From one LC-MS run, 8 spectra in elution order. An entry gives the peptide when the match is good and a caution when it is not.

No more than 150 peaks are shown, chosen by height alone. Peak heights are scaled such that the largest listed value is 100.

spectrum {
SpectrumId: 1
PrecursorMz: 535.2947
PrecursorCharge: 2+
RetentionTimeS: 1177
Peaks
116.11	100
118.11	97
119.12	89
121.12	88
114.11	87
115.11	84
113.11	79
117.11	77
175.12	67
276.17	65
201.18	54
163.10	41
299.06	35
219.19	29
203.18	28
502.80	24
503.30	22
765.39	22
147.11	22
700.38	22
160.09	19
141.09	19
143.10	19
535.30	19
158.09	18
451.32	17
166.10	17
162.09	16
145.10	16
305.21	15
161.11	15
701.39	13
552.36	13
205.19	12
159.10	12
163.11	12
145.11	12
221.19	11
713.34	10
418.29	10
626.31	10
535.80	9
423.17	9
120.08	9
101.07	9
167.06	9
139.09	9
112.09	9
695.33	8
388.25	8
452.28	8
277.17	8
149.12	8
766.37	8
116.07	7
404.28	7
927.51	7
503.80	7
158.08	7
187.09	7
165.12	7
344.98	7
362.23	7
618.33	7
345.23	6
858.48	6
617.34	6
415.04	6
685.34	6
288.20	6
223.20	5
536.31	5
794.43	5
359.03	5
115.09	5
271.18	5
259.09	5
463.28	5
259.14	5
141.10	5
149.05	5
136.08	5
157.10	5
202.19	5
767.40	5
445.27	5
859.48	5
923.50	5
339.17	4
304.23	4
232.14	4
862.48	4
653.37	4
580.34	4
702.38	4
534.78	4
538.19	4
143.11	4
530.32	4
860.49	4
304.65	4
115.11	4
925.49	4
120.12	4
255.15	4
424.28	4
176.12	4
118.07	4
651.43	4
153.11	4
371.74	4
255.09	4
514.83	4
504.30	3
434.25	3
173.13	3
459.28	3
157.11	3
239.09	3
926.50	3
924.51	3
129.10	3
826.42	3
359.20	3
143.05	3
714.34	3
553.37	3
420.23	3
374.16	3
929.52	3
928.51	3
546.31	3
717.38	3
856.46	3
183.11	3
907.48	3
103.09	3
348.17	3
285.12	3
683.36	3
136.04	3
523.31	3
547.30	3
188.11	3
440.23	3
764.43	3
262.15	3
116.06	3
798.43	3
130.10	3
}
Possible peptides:
1) (itraq8)-FAGVDTR, long shot, 30%
Precursor neutral mass: 1068.575 Da
Labelled peaks: 175.12 (y_1) | 276.17 (y_2) | 618.33 (y_6) | 452.28 (b_1) | 523.31 (b_2) | 580.34 (b_3) | 794.43 (b_5) | 157.11 (y_1-H2O) | 158.09 (y_1-NH3) | 259.14 (y_2-NH3) | 374.16 (y_3-NH3) | 424.28 (a_1) | 535.30 (prec++) | 112.09 (R-NH3 immonium) | 113.11 (reporter) | 114.11 (reporter) | 115.11 (reporter) | 115.11 (reporter) | 116.11 (reporter) | 117.11 (reporter) | 118.11 (reporter) | 119.12 (reporter) | 120.12 (reporter) | 121.12 (reporter) | 176.12 (y_1 isotope) | 277.17 (y_2 isotope) | 535.80 (prec++ isotope) | 536.31 (prec++ 2nd isotope)

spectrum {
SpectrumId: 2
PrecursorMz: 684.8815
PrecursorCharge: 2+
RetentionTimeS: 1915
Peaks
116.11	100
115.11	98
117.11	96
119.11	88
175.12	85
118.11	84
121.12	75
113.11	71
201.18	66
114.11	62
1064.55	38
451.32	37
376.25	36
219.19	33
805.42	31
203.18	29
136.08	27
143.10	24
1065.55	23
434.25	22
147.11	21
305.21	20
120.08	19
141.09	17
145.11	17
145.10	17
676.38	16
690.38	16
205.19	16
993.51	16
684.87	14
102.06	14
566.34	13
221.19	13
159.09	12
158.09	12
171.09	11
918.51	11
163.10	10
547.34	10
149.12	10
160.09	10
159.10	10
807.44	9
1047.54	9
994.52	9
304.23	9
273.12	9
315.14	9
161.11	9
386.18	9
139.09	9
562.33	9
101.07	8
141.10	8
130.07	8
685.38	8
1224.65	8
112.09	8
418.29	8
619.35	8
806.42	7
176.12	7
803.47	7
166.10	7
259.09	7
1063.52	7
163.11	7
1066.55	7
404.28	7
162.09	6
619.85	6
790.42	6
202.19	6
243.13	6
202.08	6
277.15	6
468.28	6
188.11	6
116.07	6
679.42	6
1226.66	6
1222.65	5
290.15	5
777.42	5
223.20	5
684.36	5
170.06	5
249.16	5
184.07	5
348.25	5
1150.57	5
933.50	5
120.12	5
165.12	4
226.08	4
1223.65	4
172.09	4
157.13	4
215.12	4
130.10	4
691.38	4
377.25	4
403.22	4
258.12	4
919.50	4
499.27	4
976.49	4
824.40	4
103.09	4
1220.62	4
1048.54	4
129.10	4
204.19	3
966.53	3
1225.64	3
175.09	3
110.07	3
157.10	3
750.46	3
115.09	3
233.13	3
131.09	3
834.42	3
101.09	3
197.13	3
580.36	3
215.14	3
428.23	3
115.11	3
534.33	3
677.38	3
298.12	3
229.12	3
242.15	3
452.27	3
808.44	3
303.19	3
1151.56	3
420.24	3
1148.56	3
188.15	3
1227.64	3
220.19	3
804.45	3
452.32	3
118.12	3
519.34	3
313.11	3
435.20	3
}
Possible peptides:
1) (itraq8)-AWQIYIDR, very likely, 90%
Molecular formula: C57[13C]7H97N16[15N]O16 | Precursor neutral mass: 1367.748 Da
Labelled peaks: 175.12 (y_1) | 290.15 (y_2) | 403.22 (y_3) | 807.44 (y_6) | 993.51 (y_7) | 376.25 (b_1) | 562.33 (b_2) | 690.38 (b_3) | 803.47 (b_4) | 966.53 (b_5) | 158.09 (y_1-NH3) | 273.12 (y_2-NH3) | 790.42 (y_6-NH3) | 976.49 (y_7-NH3) | 348.25 (a_1) | 534.33 (a_2) | 676.38 (prec-NH3++) | 428.23 (WQI internal) | 101.07 (Q immonium) | 112.09 (R-NH3 immonium) | 136.08 (Y immonium) | 159.09 (W immonium) | 113.11 (reporter) | 114.11 (reporter) | 115.11 (reporter) | 115.11 (reporter) | 116.11 (reporter) | 117.11 (reporter) | 118.11 (reporter) | 118.12 (reporter) | 119.11 (reporter) | 120.12 (reporter) | 121.12 (reporter) | 176.12 (y_1 isotope) | 377.25 (b_1 isotope) | 808.44 (y_6 isotope) | 994.52 (y_7 isotope)

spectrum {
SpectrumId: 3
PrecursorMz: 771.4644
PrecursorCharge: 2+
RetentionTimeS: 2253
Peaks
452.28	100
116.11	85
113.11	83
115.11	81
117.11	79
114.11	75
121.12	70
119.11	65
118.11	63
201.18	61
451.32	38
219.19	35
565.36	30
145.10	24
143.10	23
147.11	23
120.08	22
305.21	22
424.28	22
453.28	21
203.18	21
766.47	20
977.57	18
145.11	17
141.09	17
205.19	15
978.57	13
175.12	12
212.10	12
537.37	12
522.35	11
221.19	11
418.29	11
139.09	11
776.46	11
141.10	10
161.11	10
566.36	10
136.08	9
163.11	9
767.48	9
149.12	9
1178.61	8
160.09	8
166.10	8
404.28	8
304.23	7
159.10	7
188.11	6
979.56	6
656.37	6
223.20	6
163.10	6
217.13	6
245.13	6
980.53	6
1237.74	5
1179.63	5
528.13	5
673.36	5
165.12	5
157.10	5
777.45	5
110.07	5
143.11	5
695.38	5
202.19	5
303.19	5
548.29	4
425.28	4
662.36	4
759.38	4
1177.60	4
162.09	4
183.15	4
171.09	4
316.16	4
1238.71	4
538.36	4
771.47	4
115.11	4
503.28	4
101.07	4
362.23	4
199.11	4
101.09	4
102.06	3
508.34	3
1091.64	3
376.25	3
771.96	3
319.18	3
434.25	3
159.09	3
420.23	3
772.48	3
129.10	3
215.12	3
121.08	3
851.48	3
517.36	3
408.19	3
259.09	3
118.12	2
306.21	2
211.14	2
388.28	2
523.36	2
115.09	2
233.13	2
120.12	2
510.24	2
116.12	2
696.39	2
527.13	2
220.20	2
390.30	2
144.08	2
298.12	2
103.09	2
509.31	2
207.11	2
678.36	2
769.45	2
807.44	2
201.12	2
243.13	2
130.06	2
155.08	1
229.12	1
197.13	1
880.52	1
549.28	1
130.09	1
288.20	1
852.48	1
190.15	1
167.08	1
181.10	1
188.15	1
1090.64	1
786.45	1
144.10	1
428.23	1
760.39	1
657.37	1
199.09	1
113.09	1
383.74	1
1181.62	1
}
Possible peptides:
1) (itraq8)-FIPNPFAK(itraq8), toss-up, 60%
Precursor neutral mass: 1540.914 Da
Labelled peaks: 451.32 (y_1) | 522.35 (y_2) | 766.47 (y_4) | 383.74 (y_4++) | 880.52 (y_5) | 977.57 (y_6) | 452.28 (b_1) | 565.36 (b_2) | 776.46 (b_4) | 424.28 (a_1) | 537.37 (a_2) | 771.47 (prec++) | 316.16 (PFA internal) | 305.21 (cleaved tag) | 113.11 (reporter) | 114.11 (reporter) | 115.11 (reporter) | 115.11 (reporter) | 116.11 (reporter) | 116.12 (reporter) | 117.11 (reporter) | 118.11 (reporter) | 118.12 (reporter) | 119.11 (reporter) | 120.12 (reporter) | 121.12 (reporter) | 306.21 (cleaved tag isotope) | 425.28 (a_1 isotope) | 453.28 (b_1 isotope) | 523.36 (y_2 isotope) | 566.36 (b_2 isotope) | 767.48 (y_4 isotope) | 771.96 (prec++ isotope) | 978.57 (y_6 isotope)

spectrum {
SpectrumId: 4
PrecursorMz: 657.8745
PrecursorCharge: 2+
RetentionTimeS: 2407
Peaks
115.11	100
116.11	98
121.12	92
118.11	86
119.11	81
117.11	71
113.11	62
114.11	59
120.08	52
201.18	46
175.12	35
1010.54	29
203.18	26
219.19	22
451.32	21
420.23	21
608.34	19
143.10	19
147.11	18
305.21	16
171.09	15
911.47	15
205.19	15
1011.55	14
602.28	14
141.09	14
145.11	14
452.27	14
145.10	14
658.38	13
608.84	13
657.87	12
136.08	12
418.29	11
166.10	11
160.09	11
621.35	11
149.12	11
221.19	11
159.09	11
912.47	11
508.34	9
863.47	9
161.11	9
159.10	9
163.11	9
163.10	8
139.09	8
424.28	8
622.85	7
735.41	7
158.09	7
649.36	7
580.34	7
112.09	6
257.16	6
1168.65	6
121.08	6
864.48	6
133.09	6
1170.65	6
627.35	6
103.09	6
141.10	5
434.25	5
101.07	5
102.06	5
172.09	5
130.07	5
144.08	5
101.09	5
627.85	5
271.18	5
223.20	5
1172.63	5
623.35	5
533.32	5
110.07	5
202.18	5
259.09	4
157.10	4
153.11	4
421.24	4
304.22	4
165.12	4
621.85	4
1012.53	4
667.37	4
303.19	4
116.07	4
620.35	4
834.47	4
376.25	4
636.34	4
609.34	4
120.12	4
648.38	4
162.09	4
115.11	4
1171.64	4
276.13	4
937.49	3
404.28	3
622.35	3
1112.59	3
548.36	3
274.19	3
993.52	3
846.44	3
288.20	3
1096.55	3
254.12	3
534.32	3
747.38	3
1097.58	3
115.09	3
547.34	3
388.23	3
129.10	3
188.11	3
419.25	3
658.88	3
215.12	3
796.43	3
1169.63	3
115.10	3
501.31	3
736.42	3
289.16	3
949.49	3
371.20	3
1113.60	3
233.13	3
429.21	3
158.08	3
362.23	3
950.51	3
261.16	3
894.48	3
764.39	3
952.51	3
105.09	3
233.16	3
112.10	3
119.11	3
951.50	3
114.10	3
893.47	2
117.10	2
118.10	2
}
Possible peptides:
1) (itraq8)-FQSFLNRV, very likely, 90%
Molecular formula: C54[13C]7H95N16[15N]O15 | Precursor neutral mass: 1313.734 Da
Labelled peaks: 274.19 (y_2) | 388.23 (y_3) | 501.31 (y_4) | 648.38 (y_5) | 735.41 (y_6) | 863.47 (y_7) | 452.27 (b_1) | 580.34 (b_2) | 667.37 (b_3) | 257.16 (y_2-NH3) | 371.20 (y_3-NH3) | 846.44 (y_7-NH3) | 796.43 (b_4-H2O) | 424.28 (a_1) | 649.36 (prec-NH3++) | 657.87 (prec++) | 101.07 (Q immonium) | 112.09 (R-NH3 immonium) | 113.11 (reporter) | 114.11 (reporter) | 115.11 (reporter) | 115.11 (reporter) | 116.11 (reporter) | 117.11 (reporter) | 118.10 (reporter) | 118.11 (reporter) | 119.11 (reporter) | 119.11 (reporter) | 120.12 (reporter) | 121.12 (reporter) | 658.38 (prec++ isotope) | 658.88 (prec++ 2nd isotope) | 736.42 (y_6 isotope) | 864.48 (y_7 isotope)

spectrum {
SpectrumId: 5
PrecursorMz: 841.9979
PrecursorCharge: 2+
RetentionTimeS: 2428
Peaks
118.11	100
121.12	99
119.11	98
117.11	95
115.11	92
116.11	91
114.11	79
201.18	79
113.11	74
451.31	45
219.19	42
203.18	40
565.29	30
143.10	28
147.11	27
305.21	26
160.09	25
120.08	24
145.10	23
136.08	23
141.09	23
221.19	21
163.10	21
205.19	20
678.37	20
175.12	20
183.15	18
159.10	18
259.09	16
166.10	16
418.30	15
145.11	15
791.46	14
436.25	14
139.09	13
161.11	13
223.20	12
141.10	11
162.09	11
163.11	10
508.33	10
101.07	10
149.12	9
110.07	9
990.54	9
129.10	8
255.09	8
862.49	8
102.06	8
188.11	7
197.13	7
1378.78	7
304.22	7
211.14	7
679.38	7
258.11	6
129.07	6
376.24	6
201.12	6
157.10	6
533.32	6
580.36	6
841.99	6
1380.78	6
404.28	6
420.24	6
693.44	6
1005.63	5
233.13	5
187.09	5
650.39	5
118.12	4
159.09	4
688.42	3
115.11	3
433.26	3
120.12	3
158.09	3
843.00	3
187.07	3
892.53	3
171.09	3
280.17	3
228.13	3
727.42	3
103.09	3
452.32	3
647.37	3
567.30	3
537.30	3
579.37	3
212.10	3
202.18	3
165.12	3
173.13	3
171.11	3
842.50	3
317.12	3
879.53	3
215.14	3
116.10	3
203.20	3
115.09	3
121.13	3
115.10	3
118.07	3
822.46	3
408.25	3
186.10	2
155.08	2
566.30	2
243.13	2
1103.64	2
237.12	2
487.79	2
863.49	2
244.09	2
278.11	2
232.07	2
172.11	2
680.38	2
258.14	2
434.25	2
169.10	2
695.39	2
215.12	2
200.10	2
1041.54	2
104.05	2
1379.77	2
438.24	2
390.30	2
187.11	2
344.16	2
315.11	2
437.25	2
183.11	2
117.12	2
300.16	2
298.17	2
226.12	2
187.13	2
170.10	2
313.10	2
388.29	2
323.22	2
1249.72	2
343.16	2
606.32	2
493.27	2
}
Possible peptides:
1) (itraq8)-MEIIAQLEK(itraq8), very likely, 95%
Molecular formula: C61[13C]14H131N17[15N]2O21S | Precursor neutral mass: 1681.981 Da
Labelled peaks: 451.31 (y_1) | 580.36 (y_2) | 693.44 (y_3) | 892.53 (y_5) | 1005.63 (y_6) | 436.25 (b_1) | 565.29 (b_2) | 678.37 (b_3) | 791.46 (b_4) | 862.49 (b_5) | 990.54 (b_6) | 1103.64 (b_7) | 408.25 (a_1) | 537.30 (a_2) | 650.39 (a_3) | 841.99 (prec++) | 101.07 (Q immonium) | 102.06 (E immonium) | 104.05 (M immonium) | 305.21 (cleaved tag) | 113.11 (reporter) | 114.11 (reporter) | 115.11 (reporter) | 115.11 (reporter) | 116.10 (reporter) | 116.11 (reporter) | 117.11 (reporter) | 118.11 (reporter) | 118.12 (reporter) | 119.11 (reporter) | 120.12 (reporter) | 121.12 (reporter) | 437.25 (b_1 isotope) | 452.32 (y_1 isotope) | 566.30 (b_2 isotope) | 679.38 (b_3 isotope) | 680.38 (b_3 2nd isotope) | 842.50 (prec++ isotope) | 843.00 (prec++ 2nd isotope) | 863.49 (b_5 isotope)

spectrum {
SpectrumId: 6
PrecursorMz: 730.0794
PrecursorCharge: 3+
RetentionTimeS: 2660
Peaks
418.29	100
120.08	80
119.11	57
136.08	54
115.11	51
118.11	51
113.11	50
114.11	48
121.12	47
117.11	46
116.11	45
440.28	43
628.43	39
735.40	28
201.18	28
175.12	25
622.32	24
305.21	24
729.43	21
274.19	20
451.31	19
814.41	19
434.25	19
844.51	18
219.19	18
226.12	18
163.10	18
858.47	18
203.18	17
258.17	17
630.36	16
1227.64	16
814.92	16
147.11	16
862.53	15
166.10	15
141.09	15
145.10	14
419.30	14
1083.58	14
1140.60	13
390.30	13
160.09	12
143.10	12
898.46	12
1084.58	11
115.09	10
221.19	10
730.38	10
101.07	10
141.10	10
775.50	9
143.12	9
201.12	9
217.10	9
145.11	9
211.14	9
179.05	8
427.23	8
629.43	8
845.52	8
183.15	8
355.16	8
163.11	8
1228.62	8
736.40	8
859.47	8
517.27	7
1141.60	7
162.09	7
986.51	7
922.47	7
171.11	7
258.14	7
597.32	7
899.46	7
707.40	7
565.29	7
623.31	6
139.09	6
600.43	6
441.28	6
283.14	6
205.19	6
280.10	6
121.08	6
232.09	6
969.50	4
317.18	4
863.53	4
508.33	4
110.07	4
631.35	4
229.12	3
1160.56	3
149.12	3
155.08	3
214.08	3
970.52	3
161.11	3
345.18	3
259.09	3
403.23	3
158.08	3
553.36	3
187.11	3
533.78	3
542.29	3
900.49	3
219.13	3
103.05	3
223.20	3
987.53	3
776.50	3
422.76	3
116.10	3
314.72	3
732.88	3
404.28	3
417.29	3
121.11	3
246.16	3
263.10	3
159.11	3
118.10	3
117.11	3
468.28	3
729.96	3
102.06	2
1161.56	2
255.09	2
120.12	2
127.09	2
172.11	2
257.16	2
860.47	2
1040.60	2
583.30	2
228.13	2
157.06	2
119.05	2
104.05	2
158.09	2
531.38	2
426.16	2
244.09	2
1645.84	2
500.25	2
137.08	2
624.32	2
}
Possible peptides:
1) (itraq8)-LPLFSVSGPQEVLNEVR, near certain, 99%
Molecular formula: C92[13C]7H162N25[15N]O29 | Precursor neutral mass: 2187.216 Da
Labelled peaks: 175.12 (y_1) | 274.19 (y_2) | 403.23 (y_3) | 517.27 (y_4) | 630.36 (y_5) | 858.47 (y_7) | 986.51 (y_8) | 1083.58 (y_9) | 542.29 (y_9++) | 1140.60 (y_10) | 1227.64 (y_11) | 418.29 (b_1) | 628.43 (b_3) | 775.50 (b_4) | 862.53 (b_5) | 158.09 (y_1-NH3) | 257.16 (y_2-NH3) | 500.25 (y_4-NH3) | 969.50 (y_8-NH3) | 533.78 (y_9-NH3++) | 844.51 (b_5-H2O) | 390.30 (a_1) | 600.43 (a_3) | 283.14 (GPQ internal) | 355.16 (PQE internal) | 101.07 (Q immonium) | 102.06 (E immonium) | 113.11 (reporter) | 114.11 (reporter) | 115.11 (reporter) | 116.10 (reporter) | 116.11 (reporter) | 117.11 (reporter) | 117.11 (reporter) | 118.10 (reporter) | 118.11 (reporter) | 119.11 (reporter) | 120.12 (reporter) | 121.11 (reporter) | 121.12 (reporter) | 419.30 (b_1 isotope) | 629.43 (b_3 isotope) | 631.35 (y_5 isotope) | 776.50 (b_4 isotope) | 845.52 (b_5-H2O isotope) | 859.47 (y_7 isotope) | 863.53 (b_5 isotope) | 970.52 (y_8-NH3 isotope) | 1084.58 (y_9 isotope) | 1141.60 (y_10 isotope)

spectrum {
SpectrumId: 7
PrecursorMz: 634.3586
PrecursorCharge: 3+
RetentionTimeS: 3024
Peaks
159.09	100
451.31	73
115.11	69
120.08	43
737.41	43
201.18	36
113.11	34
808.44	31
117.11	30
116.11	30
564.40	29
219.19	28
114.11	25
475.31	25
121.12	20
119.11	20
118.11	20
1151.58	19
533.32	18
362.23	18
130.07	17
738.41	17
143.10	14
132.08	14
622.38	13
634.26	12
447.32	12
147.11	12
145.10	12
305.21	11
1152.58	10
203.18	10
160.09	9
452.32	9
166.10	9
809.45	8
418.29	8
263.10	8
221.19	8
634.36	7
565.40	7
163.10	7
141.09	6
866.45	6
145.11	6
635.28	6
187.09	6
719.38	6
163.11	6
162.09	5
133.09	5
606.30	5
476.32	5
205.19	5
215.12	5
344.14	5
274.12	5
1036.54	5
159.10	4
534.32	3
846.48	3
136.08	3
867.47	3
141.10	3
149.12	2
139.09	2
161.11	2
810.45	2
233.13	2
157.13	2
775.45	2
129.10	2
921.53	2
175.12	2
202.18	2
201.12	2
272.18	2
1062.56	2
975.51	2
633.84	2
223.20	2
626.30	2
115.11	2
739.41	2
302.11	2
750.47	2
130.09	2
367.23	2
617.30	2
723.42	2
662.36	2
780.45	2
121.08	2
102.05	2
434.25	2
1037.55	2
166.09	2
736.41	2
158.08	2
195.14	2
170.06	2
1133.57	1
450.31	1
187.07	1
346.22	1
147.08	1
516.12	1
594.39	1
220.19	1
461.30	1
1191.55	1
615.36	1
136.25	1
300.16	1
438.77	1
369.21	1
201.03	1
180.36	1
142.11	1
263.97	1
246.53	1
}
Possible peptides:
1) (itraq8)-GLFDALDDWLK(itraq8), near certain, 99%
Molecular formula: C75[13C]14H137N19[15N]2O24 | Precursor neutral mass: 1900.054 Da
Labelled peaks: 451.31 (y_1) | 564.40 (y_2) | 362.23 (b_1) | 475.31 (b_2) | 622.38 (b_3) | 737.41 (b_4) | 808.44 (b_5) | 921.53 (b_6) | 1036.54 (b_7) | 1151.58 (b_8) | 367.23 (y_3-NH3++) | 1133.57 (b_8-H2O) | 447.32 (a_2) | 594.39 (a_3) | 780.45 (a_5) | 634.36 (prec+++) | 187.07 (DA internal) | 263.10 (FD internal) | 274.12 (DW-CO internal) | 300.16 (DAL internal) | 302.11 (DW internal) | 344.14 (LDD internal) | 159.09 (W immonium) | 305.21 (cleaved tag) | 113.11 (reporter) | 114.11 (reporter) | 115.11 (reporter) | 115.11 (reporter) | 116.11 (reporter) | 117.11 (reporter) | 118.11 (reporter) | 119.11 (reporter) | 121.12 (reporter) | 160.09 (W immonium isotope) | 452.32 (y_1 isotope) | 476.32 (b_2 isotope) | 565.40 (y_2 isotope) | 738.41 (b_4 isotope) | 809.45 (b_5 isotope) | 810.45 (b_5 2nd isotope) | 1037.55 (b_7 isotope) | 1152.58 (b_8 isotope)

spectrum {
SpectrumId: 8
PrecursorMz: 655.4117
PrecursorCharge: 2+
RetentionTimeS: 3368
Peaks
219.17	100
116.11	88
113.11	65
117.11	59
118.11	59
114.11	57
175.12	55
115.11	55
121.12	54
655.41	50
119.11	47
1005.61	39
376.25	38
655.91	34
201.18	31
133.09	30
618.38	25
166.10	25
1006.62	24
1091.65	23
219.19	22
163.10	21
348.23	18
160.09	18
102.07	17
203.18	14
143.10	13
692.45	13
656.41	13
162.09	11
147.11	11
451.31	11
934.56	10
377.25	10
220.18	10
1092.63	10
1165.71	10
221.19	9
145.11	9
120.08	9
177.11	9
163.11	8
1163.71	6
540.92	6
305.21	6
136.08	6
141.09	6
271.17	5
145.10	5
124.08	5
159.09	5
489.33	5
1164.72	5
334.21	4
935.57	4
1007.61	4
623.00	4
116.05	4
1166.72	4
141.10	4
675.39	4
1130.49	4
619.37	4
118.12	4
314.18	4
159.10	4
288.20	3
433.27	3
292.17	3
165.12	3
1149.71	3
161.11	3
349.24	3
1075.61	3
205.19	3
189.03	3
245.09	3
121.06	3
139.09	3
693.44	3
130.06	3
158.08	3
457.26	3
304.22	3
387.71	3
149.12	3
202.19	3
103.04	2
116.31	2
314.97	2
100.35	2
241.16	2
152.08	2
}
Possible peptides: no confident match
Precursor neutral mass: 1308.809 Da

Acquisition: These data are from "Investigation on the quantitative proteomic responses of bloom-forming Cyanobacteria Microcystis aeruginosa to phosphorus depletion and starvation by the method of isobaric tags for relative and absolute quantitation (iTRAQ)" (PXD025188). Sample from Microcystis aeruginosa. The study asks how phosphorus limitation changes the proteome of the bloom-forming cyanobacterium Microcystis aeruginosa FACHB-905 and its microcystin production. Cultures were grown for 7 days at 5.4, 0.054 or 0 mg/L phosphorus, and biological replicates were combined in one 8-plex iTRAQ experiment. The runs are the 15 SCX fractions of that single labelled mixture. Sample conditions: strain: FACHB-905; material: cells; medium: BG-11 with varied phosphorus; time: 7 days; mixed conditions: phosphorus 5.4 mg/L (2 replicates), 0.054 mg/L (3 replicates), 0 mg/L (3 replicates); fraction: SCX fraction 6. Protein cleavage by trypsin. The spectra come from Q Exactive HF, and fragmentation was by HCD.